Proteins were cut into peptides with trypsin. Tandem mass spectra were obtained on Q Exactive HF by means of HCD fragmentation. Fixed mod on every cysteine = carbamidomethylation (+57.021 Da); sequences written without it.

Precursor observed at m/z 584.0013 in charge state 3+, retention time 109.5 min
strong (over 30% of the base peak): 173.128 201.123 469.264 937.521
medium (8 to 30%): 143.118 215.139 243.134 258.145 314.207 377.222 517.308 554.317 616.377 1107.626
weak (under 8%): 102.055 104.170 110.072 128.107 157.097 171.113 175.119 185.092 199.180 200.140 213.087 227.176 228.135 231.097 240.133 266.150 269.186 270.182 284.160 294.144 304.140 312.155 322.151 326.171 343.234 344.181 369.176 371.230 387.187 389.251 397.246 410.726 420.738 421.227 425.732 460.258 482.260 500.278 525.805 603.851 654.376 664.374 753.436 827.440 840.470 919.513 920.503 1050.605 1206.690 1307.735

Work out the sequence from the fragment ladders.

The precursor is at m/z 584.0013, its charge is 3+, and its neutral mass is 1748.982 Da.

y ions: C-terminus first, starting mass water plus a proton (19.018):
y1 175.119: +156.101 = R
y3 389.251: +214.132 = a gap that fits L/I + T (order open)
y4 517.308: +128.057 = Q
y5 616.377: +99.069 = V
y6 753.436: +137.059 = H
y7 840.470: +87.034 = S
y8 937.521: +97.051 = P
y9 1050.605: +113.084 = L/I
y10 1107.626: +57.021 = G
y11 1206.690: +99.064 = V
y12 1307.735: +101.045 = T
From the final y ion to the whole peptide (MH+): 442.25 = an unread stretch

b ions read from the N-terminal end; the starting point is a proton (1.007):
b2 201.123: +200.116 = a gap that fits L/I + S, or T + V (order open)
b3 314.207: +113.084 = L/I

From b 314.207, y 1307.735 and the neutral mass: 129.05 = E

Putting the steps together: (200.116 Da)LETVGLPSHVQ(214.132 Da)R. This is not a full sequence. Each L may be isoleucine.

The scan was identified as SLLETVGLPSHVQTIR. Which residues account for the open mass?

SL accounts for the 200.116 gap (calc. 200.116).
TI accounts for the 214.132 gap (calc. 214.132).
Calculated mass 1748.978 Da; observed 1748.982 Da.

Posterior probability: 99%
Peak annotations: 175.119 y1+, 389.251 y3+, 517.308 y4+, 616.377 y5+, 753.436 y6+, 377.222 y6++, 840.470 y7+, 420.738 y7++, 937.521 y8+, 469.264 y8++, 1050.605 y9+, 525.805 y9++, 1107.626 y10+, 554.317 y10++, 1206.690 y11+, 603.851 y11++, 1307.735 y12+, 654.376 y12++, 201.123 b2+, 314.207 b3+, 500.278 y4-NH3+, 919.513 y8-H2O+, 920.503 y8-NH3+, 460.258 y8-H2O++, 173.128 a2+, 143.118 internal GL-CO, 157.097 internal VG, 171.113 internal GL, 185.092 internal PS, 199.180 internal LL-CO, 200.140 internal VQ-CO, 213.087 internal ET-H2O, 215.139 internal TI, 227.176 internal LL, 228.135 internal VQ, 231.097 internal ET, 240.133 internal TVG-H2O, 243.134 internal LE, 258.145 internal TVG, 270.182 internal VGL, 304.140 internal PSH-H2O, 322.151 internal PSH, 326.171 internal LET-H2O, 344.181 internal LET, 371.230 internal TVGL, 387.187 internal ETVG, 102.055 Imm-E, 110.072 Imm-H